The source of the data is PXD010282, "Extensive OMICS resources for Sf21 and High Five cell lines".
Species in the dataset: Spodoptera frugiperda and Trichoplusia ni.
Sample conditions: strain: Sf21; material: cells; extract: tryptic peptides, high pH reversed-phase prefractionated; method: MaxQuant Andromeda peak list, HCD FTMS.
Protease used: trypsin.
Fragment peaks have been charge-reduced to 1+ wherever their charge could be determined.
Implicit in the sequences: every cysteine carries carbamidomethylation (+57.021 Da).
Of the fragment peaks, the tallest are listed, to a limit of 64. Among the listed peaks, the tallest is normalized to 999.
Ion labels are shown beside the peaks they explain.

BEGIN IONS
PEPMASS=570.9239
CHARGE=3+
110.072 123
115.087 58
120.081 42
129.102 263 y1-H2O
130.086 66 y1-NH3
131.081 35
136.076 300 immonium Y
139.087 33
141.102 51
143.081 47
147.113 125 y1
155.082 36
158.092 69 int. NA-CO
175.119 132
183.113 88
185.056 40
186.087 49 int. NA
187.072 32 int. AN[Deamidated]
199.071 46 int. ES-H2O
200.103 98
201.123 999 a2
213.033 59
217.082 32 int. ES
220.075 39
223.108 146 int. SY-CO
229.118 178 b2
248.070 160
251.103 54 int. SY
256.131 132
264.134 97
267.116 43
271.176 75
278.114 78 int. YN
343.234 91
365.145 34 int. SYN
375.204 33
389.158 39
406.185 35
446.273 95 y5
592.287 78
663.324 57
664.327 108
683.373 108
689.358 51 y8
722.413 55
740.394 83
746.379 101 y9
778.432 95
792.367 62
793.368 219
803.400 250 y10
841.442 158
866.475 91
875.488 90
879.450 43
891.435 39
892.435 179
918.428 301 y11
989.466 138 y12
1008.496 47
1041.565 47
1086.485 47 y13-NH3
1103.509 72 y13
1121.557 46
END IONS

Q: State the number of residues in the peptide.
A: The peptide is 18 residues long.

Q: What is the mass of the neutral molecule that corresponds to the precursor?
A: Result 1709.750 Da; calc: (m/z − 1.00728) × 3.

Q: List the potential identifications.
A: DLESYNAN[Deamidated]GGGGEGGGKK
Reliability: firm, 99%

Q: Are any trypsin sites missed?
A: The peptide has 1, after K17.

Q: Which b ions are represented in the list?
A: b2.

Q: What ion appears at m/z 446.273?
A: At m/z 446.273 the ion is y5, which denotes the last 5 residues (GGGKK), charge 1+.